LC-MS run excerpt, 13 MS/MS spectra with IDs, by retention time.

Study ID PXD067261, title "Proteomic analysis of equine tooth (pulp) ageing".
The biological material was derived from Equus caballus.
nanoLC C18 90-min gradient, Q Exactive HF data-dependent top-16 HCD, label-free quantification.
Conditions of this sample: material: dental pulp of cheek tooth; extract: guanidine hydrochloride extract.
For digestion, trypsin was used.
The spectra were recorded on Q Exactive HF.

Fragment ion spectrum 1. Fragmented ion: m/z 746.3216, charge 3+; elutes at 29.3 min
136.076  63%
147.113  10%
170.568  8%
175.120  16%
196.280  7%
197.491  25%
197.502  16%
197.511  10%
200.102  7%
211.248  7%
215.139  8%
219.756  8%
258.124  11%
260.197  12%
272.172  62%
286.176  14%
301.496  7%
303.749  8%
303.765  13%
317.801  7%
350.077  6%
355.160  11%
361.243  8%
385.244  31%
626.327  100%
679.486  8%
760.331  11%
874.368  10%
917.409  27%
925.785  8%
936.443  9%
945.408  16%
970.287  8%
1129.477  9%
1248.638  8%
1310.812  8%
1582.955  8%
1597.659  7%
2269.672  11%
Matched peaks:
- 175.120: y(1)
- 272.172: y(2)
- 626.327: y(5)
- 1129.477: y(10)
- 760.331: b(6)
- 874.368: b(7)
- 945.408: b(8)
- 355.160: internal PQE
- 136.076: immonium Y
Interpretation: MVRDEENAYGSEDDPQEPR
P(correct): 0.90
Mass error: +4.1 ppm
Bond coverage: 7 of 18
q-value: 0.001

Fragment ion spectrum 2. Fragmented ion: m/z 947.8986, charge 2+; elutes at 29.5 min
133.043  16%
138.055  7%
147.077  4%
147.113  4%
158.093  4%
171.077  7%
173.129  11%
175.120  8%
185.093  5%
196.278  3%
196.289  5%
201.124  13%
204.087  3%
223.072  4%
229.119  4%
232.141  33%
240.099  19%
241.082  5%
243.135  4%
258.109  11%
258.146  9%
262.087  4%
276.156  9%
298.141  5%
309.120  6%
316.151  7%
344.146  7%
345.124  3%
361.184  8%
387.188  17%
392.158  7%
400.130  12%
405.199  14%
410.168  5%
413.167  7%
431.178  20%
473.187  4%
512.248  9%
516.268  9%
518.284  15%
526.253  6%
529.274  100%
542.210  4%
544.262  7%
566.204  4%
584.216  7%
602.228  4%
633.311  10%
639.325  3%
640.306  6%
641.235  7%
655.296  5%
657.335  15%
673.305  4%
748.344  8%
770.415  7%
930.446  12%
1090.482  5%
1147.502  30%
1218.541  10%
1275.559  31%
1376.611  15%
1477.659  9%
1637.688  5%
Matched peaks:
- 175.120: y(1)
- 232.141: y(2)
- 361.184: y(3)
- 529.274: y(5)
- 657.335: y(6)
- 770.415: y(7)
- 930.446: y(8)
- 1090.482: y(9)
- 1147.502: y(10)
- 1218.541: y(11)
- 1275.559: y(12)
- 1376.611: y(13)
- 1477.659: y(14)
- 1637.688: y(15)
- 258.109: b(2)
- 158.093: y(1)-NH3
- 512.248: y(5)-NH3
- 639.325: y(6)-H2O
- 640.306: y(6)-NH3
- 240.099: b(2)-H2O
- 241.082: b(2)-NH3
- 400.130: b(3)-H2O
- 602.228: b(5)-H2O
- 262.087: internal C[+57.0215]T
- 298.141: internal PAE
- 133.043: immonium C(cam)
Interpretation: EQC[+57.0215]TTGAGC[+57.0215]C[+57.0215]LQPAEGR
P(correct): 0.99
Mass error: +3.1 ppm
Bond coverage: 14 of 16
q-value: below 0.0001

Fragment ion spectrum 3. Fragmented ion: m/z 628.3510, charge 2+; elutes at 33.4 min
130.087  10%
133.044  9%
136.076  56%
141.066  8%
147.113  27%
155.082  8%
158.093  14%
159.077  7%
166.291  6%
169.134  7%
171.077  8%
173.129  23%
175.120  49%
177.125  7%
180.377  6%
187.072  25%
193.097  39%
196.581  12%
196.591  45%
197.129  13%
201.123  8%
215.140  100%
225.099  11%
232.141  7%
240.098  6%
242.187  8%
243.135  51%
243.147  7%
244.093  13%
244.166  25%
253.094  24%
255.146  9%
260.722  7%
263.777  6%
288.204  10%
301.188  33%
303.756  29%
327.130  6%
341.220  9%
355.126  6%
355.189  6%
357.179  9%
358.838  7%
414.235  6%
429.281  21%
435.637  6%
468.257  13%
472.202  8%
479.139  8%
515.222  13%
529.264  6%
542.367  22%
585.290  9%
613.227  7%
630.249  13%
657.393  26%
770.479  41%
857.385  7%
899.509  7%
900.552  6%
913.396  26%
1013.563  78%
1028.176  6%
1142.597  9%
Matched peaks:
- 147.113: y(1)
- 244.166: y(2)
- 301.188: y(3)
- 429.281: y(4)
- 542.367: y(5)
- 657.393: y(6)
- 770.479: y(7)
- 1013.563: y(10)
- 1142.597: y(11)
- 243.135: b(2)
- 357.179: b(4)
- 130.087: y(1)-NH3
- 215.140: a(2)
- 155.082: internal GP
- 159.077: internal EG-CO
- 187.072: internal EG
- 242.187: internal LK
- 244.093: internal EGG
- 414.235: internal DLKG
Interpretation: LEGGELDLKGPK
P(correct): 0.99
Mass error: +4.4 ppm
Bond coverage: 10 of 11
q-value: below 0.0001

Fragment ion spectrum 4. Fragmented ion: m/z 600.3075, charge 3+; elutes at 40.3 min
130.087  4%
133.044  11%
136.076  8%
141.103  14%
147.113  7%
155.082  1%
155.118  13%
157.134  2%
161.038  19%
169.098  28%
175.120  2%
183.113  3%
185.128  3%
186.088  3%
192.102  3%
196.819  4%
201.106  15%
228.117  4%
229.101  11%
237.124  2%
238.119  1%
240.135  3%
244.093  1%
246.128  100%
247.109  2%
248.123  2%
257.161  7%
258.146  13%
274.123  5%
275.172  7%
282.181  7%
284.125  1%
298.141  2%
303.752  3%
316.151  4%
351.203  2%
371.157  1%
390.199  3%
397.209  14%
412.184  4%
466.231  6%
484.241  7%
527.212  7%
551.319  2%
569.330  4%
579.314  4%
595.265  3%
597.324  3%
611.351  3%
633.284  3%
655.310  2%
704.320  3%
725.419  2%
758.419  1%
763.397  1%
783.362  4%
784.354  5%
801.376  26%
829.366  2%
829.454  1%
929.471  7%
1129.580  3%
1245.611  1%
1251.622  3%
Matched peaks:
- 147.113: y(1)
- 275.172: y(2)
- 390.199: y(3)
- 633.284: y(5)
- 704.320: y(6)
- 801.376: y(7)
- 929.471: y(8)
- 1129.580: y(10)
- 763.397: y(14)++
- 274.123: b(2)
- 130.087: y(1)-NH3
- 257.161: y(2)-H2O
- 258.146: y(2)-NH3
- 783.362: y(7)-H2O
- 784.354: y(7)-NH3
- 133.044: a(1)
- 246.128: a(2)
- 141.103: internal PA-CO
- 157.134: internal AL-CO
- 169.098: internal PA
- 185.128: internal AL
- 186.088: internal AN
- 244.093: internal NE
- 282.181: internal IPA
- 298.141: internal LDS-H2O
- 316.151: internal LDS
- 397.209: internal PALD
- 412.184: internal PANE
- 484.241: internal PALDS
- 527.212: internal PANED
- 597.324: internal PALDSI
Interpretation: C[+57.0215]IPALDSIKPANEDQK
P(correct): 0.99
Mass error: +4.2 ppm
Bond coverage: 9 of 15
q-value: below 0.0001

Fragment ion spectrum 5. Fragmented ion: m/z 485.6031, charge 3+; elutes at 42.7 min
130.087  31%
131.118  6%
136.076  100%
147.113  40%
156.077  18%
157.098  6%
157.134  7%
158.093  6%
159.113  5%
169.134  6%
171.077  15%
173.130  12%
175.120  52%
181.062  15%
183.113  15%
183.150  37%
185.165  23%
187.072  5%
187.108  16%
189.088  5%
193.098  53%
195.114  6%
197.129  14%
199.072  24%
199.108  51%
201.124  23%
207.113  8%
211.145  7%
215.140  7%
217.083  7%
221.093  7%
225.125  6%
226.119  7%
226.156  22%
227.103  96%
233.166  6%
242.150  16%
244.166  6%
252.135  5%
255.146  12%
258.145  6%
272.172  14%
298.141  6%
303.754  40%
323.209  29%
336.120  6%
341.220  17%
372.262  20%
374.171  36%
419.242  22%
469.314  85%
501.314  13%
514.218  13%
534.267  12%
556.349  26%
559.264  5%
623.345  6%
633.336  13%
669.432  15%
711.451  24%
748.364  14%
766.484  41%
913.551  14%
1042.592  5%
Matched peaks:
- 147.113: y(1)
- 372.262: y(3)
- 469.314: y(4)
- 556.349: y(5)
- 669.432: y(6)
- 766.484: y(7)
- 913.551: y(8)
- 1042.592: y(9)
- 217.083: b(2)
- 130.087: y(1)-NH3
- 199.072: b(2)-H2O
- 298.141: b(3)-H2O
- 189.088: a(2)
- 323.209: internal PPK
- 374.171: internal PEF
Interpretation: ESVPEFPLSPPKK
P(correct): 0.99
Mass error: +4.0 ppm
Bond coverage: 9 of 12
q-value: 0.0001

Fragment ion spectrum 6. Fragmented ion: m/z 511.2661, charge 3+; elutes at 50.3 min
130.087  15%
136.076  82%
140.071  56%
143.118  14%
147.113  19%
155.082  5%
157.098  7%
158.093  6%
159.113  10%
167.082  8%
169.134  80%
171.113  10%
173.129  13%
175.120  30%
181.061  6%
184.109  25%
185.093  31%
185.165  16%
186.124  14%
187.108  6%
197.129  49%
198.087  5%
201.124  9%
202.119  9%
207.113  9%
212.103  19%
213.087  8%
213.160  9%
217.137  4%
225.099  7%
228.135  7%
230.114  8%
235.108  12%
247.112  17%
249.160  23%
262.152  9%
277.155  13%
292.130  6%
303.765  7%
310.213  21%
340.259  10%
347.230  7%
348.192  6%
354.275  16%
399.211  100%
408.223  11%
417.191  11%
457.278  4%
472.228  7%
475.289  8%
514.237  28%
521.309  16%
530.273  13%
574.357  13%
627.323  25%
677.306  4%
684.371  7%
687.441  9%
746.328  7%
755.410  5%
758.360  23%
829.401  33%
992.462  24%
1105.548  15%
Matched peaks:
- 175.120: y(1)
- 262.152: y(2)
- 399.211: y(3)
- 514.237: y(4)
- 627.323: y(5)
- 758.360: y(6)
- 829.401: y(7)
- 992.462: y(8)
- 1105.548: y(9)
- 230.114: b(2)
- 158.093: y(1)-NH3
- 212.103: b(2)-H2O
- 213.087: b(2)-NH3
- 408.223: b(4)-H2O
- 521.309: b(5)-H2O
- 684.371: b(6)-H2O
- 755.410: b(7)-H2O
- 202.119: a(2)
- 169.134: internal PV-CO
- 185.165: internal VL-CO
- 197.129: internal PV
- 207.113: internal YA-CO
- 213.160: internal VL
- 225.099: internal HS
- 235.108: internal YA
- 249.160: internal LY-CO
- 277.155: internal LY
- 310.213: internal PVL
- 348.192: internal LYA
- 136.076: immonium Y
Interpretation: QTPVLYAMLDHSR isolated at M+1
P(correct): 0.90
Bond coverage: 10 of 12

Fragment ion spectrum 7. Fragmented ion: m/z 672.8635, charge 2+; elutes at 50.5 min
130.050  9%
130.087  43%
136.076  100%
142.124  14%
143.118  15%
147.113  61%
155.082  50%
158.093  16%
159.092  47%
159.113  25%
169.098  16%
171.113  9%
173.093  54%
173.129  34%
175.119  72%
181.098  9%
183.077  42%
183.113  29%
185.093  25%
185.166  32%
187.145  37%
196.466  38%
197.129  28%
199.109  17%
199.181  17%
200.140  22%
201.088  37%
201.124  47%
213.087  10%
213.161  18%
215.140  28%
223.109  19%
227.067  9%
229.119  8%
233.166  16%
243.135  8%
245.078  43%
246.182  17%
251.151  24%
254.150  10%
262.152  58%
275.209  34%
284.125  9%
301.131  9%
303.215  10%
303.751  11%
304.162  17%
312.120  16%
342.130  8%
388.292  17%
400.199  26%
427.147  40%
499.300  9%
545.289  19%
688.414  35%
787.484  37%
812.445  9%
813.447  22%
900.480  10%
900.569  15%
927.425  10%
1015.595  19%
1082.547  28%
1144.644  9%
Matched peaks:
- 147.113: y(1)
- 275.209: y(2)
- 388.292: y(3)
- 688.414: y(5)
- 787.484: y(6)
- 900.569: y(7)
- 1015.595: y(8)
- 1144.644: y(9)
- 201.088: b(2)
- 130.087: y(1)-NH3
- 499.300: y(8)-H2O++
- 183.077: b(2)-H2O
- 312.120: b(3)-H2O
- 427.147: b(4)-H2O
- 173.093: a(2)
- 400.199: internal VNW
- 159.092: immonium W
Interpretation: EAEDIVNWLKK
P(correct): 0.99
Mass error: +2.9 ppm
Bond coverage: 8 of 10
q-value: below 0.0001

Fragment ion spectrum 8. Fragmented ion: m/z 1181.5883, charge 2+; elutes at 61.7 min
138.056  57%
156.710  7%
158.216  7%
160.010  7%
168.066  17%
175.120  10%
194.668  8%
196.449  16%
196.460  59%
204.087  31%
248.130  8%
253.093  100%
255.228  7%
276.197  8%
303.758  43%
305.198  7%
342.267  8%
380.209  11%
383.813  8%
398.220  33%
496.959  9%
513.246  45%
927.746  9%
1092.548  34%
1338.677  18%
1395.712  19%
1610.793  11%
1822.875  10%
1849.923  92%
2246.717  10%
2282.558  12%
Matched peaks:
- 175.120: y(1)
- 1092.548: y(10)
- 1338.677: y(12)
- 1395.712: y(13)
- 1610.793: y(15)
- 1849.923: y(18)
- 398.220: b(3)
- 513.246: b(4)
- 380.209: b(3)-H2O
Interpretation: FLHDPAASQGFVGC[+57.0215]ALSSTIQR
P(correct): 0.90
Mass error: +3.6 ppm
Bond coverage: 7 of 21
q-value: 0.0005

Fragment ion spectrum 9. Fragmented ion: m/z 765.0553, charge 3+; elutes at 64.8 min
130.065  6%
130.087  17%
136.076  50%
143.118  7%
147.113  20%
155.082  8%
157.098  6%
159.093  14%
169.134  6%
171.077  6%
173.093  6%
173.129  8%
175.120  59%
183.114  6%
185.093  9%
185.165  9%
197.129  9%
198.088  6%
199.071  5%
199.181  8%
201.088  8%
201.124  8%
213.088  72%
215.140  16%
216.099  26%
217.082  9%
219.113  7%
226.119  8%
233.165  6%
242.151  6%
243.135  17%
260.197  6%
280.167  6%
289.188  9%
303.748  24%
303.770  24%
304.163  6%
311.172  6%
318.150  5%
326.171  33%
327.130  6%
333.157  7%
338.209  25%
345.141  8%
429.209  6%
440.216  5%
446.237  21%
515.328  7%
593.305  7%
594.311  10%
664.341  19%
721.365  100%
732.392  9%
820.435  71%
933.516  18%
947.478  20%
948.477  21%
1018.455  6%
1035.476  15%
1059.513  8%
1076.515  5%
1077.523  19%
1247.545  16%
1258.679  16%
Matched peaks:
- 175.120: y(1)
- 446.237: y(4)
- 593.305: y(5)
- 664.341: y(6)
- 721.365: y(7)
- 820.435: y(8)
- 933.516: y(9)
- 1258.679: y(12)
- 345.141: b(4)
- 1035.476: b(10)
- 1247.545: b(12)
- 429.209: y(4)-NH3
- 327.130: b(4)-H2O
- 440.216: b(5)-H2O
- 1018.455: b(10)-NH3
- 155.082: internal AT-H2O
- 157.098: internal VG
- 173.093: internal AT
- 185.093: internal PD-CO
- 199.071: internal TD-H2O
- 213.088: internal PD
- 217.082: internal TD
- 219.113: internal AF
- 326.171: internal PDL
- 333.157: internal GAFG
- 136.076: immonium Y
Interpretation: GATDIDKNGYPDLLVGAFGVDR
P(correct): 0.90
Mass error: +2.4 ppm
Bond coverage: 10 of 21
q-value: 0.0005

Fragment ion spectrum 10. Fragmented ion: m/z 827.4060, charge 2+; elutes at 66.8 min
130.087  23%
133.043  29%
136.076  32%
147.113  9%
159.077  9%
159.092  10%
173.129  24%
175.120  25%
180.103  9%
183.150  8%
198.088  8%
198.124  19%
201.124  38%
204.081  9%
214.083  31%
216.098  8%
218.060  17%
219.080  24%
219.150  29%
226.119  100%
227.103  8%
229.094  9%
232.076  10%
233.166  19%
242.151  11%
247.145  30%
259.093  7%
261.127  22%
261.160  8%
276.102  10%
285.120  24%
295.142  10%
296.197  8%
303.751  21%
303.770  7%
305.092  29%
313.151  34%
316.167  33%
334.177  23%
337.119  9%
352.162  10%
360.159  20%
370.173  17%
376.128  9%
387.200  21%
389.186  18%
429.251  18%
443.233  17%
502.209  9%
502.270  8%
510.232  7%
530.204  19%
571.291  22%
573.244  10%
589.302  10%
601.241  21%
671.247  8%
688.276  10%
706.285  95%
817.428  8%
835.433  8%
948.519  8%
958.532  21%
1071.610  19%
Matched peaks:
- 337.119: y(3)
- 706.285: y(7)
- 247.145: b(2)
- 334.177: b(3)
- 835.433: b(8)
- 948.519: b(9)
- 159.077: y(2)-H2O
- 376.128: y(4)-H2O
- 688.276: y(7)-H2O
- 316.167: b(3)-H2O
- 429.251: b(4)-H2O
- 817.428: b(8)-H2O
- 219.150: a(2)
- 242.151: internal AGI
- 276.102: internal M[+15.9949]AG
- 295.142: internal PQS-H2O
- 305.092: internal SGC[+57.0215]
- 313.151: internal PQS
- 370.173: internal PQSG
- 389.186: internal LM[+15.9949]AG
- 530.204: internal PQSGC[+57.0215]
- 601.241: internal PQSGC[+57.0215]A
- 133.043: immonium C(cam)
Interpretation: FVSILM[+15.9949]AGIPQSGC[+57.0215]AS
P(correct): 0.90
Mass error: +4.4 ppm
Bond coverage: 5 of 15
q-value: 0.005

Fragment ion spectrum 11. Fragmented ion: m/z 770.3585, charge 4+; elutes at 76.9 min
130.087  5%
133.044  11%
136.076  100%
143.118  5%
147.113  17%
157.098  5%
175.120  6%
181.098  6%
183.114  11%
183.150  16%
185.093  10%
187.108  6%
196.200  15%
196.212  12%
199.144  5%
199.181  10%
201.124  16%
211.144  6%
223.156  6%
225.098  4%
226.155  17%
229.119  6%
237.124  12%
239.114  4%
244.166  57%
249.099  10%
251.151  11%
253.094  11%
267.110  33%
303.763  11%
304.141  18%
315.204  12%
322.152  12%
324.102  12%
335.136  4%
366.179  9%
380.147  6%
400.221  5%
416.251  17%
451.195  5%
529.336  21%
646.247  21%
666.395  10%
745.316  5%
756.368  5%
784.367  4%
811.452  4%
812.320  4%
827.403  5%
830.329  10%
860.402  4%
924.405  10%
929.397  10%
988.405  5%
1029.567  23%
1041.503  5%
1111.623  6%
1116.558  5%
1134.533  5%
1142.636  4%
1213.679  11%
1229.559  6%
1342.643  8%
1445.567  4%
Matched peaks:
- 147.113: y(1)
- 244.166: y(2)
- 315.204: y(3)
- 416.251: y(4)
- 529.336: y(5)
- 666.395: y(6)
- 185.093: b(2)
- 322.152: b(3)
- 451.195: b(4)
- 830.329: b(7)
- 929.397: b(8)
- 130.087: y(1)-NH3
- 226.155: y(2)-H2O
- 304.141: b(3)-H2O
- 812.320: b(7)-H2O
- 157.098: a(2)
- 201.124: internal LD-CO
- 223.156: internal HL-CO
- 225.098: internal DH-CO
- 229.119: internal LD
- 239.114: internal HE-CO
- 249.099: internal HE-H2O
- 251.151: internal HL
- 253.094: internal DH
- 267.110: internal HE
- 324.102: internal YC[+57.0215]
- 366.179: internal DHL
- 380.147: internal TYD
- 133.044: immonium C(cam)
- 136.076: immonium Y
Interpretation: SPHETYDVYC[+57.0215]YVDHLDGDVFHITAPK
P(correct): 0.90
Mass error: +6.0 ppm
Bond coverage: 11 of 25
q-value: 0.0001

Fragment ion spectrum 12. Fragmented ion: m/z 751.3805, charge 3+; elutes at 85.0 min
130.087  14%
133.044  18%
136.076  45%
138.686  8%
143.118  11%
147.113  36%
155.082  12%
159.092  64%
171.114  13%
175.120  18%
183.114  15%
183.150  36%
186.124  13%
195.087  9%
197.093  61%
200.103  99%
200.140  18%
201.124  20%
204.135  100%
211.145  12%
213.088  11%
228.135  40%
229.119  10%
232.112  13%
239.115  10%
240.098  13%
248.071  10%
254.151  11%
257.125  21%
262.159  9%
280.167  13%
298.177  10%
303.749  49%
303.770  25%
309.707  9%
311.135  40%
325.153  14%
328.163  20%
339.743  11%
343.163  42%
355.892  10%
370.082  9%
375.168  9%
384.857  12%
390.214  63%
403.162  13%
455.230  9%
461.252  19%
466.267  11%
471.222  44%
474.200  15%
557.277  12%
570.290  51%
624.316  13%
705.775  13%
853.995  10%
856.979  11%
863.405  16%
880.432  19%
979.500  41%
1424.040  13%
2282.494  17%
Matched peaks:
- 147.113: y(1)
- 204.135: y(2)
- 390.214: y(3)
- 461.252: y(4)
- 624.316: y(5)
- 880.432: y(7)
- 979.500: y(8)
- 343.163: b(3)
- 471.222: b(4)
- 570.290: b(5)
- 130.087: y(1)-NH3
- 186.124: y(2)-H2O
- 863.405: y(7)-NH3
- 197.093: b(2)-H2O
- 325.153: b(3)-H2O
- 183.114: internal LS-H2O
- 183.150: internal PL-CO
- 200.103: internal AQ
- 200.140: internal QV-CO
- 201.124: internal LS
- 211.145: internal PL
- 228.135: internal QV
- 248.071: internal SC[+57.0215]
- 257.125: internal QQ
- 280.167: internal PLS-H2O
- 298.177: internal PLS
- 328.163: internal AQQ
- 557.277: internal PLSC[+57.0215]V
- 133.044: immonium C(cam)
- 136.076: immonium Y
- 159.092: immonium W
Interpretation: [+42.0106]-TAQQVFPLSC[+57.0215]VVQQYAWGK
P(correct): 0.99
Mass error: +4.5 ppm
Bond coverage: 10 of 18
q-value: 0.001

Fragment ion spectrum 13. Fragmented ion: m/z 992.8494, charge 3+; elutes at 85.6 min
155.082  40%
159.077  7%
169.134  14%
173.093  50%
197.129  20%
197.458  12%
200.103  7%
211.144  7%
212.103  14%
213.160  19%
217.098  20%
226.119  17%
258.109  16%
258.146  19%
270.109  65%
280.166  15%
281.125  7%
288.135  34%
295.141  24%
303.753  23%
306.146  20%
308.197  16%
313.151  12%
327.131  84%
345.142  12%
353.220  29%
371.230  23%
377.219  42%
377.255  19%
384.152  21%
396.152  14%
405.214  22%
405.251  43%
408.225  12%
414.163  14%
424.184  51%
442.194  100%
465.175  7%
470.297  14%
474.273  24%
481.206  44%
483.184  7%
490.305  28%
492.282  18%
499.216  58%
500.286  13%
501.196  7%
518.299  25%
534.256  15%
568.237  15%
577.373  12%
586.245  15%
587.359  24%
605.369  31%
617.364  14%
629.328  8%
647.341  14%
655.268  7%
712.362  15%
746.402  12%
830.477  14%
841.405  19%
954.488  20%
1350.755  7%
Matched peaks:
- 173.093: y(2)
- 345.142: y(4)
- 442.194: y(5)
- 499.216: y(6)
- 586.245: y(7)
- 306.146: b(3)
- 405.214: b(4)
- 518.299: b(5)
- 617.364: b(6)
- 155.082: y(2)-H2O
- 270.109: y(3)-H2O
- 327.131: y(4)-H2O
- 424.184: y(5)-H2O
- 481.206: y(6)-H2O
- 568.237: y(7)-H2O
- 655.268: y(8)-H2O
- 217.098: b(2)-H2O
- 288.135: b(3)-H2O
- 500.286: b(5)-H2O
- 377.219: a(4)
- 490.305: a(5)
- 159.077: internal SA
- 200.103: internal AQ
- 211.144: internal PL
- 212.103: internal GPG
- 213.160: internal VL
- 226.119: internal PGA
- 258.109: internal QE
- 258.146: internal SAV
- 308.197: internal PPL
- 313.151: internal PGAS
- 371.230: internal SAVL
- 405.251: internal PPPL
- 492.282: internal PPPLS
- 605.369: internal PPPLSL
Interpretation: FSAVLVEPPPLSLPGASLSAQELSSGPGDGP
P(correct): 0.90
Mass error: +4.6 ppm
Bond coverage: 9 of 30
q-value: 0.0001